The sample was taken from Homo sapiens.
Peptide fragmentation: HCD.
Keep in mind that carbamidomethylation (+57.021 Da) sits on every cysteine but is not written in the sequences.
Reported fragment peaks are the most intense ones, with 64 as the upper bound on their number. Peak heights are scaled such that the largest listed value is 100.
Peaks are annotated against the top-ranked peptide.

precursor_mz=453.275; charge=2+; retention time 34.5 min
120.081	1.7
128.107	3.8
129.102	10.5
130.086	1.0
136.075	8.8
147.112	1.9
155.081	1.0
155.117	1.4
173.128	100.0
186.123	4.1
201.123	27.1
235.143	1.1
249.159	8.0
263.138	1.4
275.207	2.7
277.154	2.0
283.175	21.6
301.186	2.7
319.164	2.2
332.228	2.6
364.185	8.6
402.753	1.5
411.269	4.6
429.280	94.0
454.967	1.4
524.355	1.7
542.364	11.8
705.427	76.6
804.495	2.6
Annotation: y1 = 147.112; y2 = 275.207; y3 = 332.228; y4 = 429.280; y5 = 542.364; y6 = 705.427; y7 = 804.495; y7 2+ = 402.753; b2 = 201.123; b3 = 364.185; y1-H2O = 129.102; y1-NH3 = 130.086; y4-H2O = 411.269; a2 = 173.128; internal PG = 155.081; internal GK = 186.123; internal VY-CO = 235.143; internal YI-CO = 249.159; internal VY = 263.138; internal YI = 277.154; internal PGK = 283.175; imm(Y) = 136.075
Assignment: TVYIPGKK (confident, 99%)
PTMs: none; Formula: C43H72N10O11; Theoretical neutral mass: 904.5382 Da; Precursor neutral mass: 904.535 Da; Stretches of unproven order: none